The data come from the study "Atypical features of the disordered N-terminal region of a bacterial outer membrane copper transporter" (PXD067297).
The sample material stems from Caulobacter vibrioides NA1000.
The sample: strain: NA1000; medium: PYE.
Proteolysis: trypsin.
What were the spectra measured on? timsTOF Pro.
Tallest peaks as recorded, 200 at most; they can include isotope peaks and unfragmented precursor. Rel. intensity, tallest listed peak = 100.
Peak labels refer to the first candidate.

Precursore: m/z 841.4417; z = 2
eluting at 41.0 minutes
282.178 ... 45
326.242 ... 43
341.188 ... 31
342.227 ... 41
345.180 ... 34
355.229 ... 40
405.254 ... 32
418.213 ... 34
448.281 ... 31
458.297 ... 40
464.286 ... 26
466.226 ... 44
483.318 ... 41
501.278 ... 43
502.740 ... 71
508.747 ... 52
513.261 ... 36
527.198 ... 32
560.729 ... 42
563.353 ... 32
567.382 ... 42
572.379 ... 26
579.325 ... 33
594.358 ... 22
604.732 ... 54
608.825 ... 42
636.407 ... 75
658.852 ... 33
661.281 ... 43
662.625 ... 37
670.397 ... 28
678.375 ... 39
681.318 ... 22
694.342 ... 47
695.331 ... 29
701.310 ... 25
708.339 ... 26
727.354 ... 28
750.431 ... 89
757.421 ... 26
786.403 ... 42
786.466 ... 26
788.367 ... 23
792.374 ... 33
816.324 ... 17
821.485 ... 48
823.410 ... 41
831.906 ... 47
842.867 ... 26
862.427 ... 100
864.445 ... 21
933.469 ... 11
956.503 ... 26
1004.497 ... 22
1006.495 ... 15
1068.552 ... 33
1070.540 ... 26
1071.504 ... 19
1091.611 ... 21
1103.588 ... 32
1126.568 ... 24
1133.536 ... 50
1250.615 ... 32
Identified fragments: 694.342 y5, 862.427 y7 +PA, 933.469 y8 +A, 1004.497 y9 +A, 1103.588 y10 +V, 608.825 y11^2+ +L, 466.226 b5, 579.325 b6 +L, 678.375 b7 +V
Leading candidate: DGPVPLVAAPAPC[+57.0215]VYR, fairly high
PTMs: carbamidomethylation on C13 | Molecular formula: C76H120N20O21S | Precursor error: +1.8 ppm | Intensity explained: 16% | Measured neutral mass: 1680.869 Da | Residues whose order the peaks leave open: D1-P5, P10-A11, P12-R16